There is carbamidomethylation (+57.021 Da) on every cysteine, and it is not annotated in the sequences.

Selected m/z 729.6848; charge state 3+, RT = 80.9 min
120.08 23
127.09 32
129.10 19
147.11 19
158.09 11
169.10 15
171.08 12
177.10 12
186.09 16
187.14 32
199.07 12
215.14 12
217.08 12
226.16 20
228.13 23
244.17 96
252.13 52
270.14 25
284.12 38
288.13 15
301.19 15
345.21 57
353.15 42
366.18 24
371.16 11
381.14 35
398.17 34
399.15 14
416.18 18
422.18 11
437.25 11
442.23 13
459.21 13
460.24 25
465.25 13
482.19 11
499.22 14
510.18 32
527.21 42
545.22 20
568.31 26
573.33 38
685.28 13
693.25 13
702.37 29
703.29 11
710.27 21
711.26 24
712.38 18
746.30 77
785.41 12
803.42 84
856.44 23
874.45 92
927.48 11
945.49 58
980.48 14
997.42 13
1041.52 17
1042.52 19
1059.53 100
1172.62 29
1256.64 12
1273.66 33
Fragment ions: 129.10 y1-H2O+, 147.11 y1+, 158.09 NA-CO internal, 169.10 PA internal, 186.09 NA internal, 187.14 TI-CO internal, 215.14 TI internal, 217.08 a2+, 226.16 y2-H2O+, 228.13 IN internal, 244.17 y2+, 252.13 PAT-H2O internal, 270.14 PAT internal, 345.21 y3+, 398.17 b3-H2O+, 399.15 b3-NH3+, 416.18 b3+, 422.18 b7++, 442.23 y4-H2O+, 459.21 TELD internal, 460.24 y4+, 499.22 b9-H2O++, 527.21 b4-H2O+, 545.22 b4+, 568.31 PATINA internal, 573.33 y5+, 702.37 y6+, 712.38 y14-H2O++, 746.30 b6+, 785.41 y7-H2O+, 803.42 y7+, 856.44 y8-H2O+, 874.45 y8+, 927.48 y9-H2O+, 945.49 y9+, 997.42 b9-H2O+, 1041.52 y10-H2O+, 1059.53 y10+, 1172.62 y11+, 1256.64 y12-NH3+, 1273.66 y12+
Shortlist: {"EDK(carb)ESNPATINAATELDTPK": "55%", "(carb)-EDKESNPATINAATELDTPK": "35%"}
From protein: Tenascin (TNC, P24821)
Location: 970-989
Neutral mass: 2186.033 Da

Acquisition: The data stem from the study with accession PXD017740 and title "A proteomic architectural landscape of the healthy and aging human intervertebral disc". Species sampled: Homo sapiens. The sample: material: intervertebral disc; extract: 4M guanidine hydrochloride extract, tryptic peptides; fraction: high pH reversed-phase fraction 2. Protein cleavage by trypsin. Spectra from Orbitrap Fusion Lumos, fragmentation method HCD.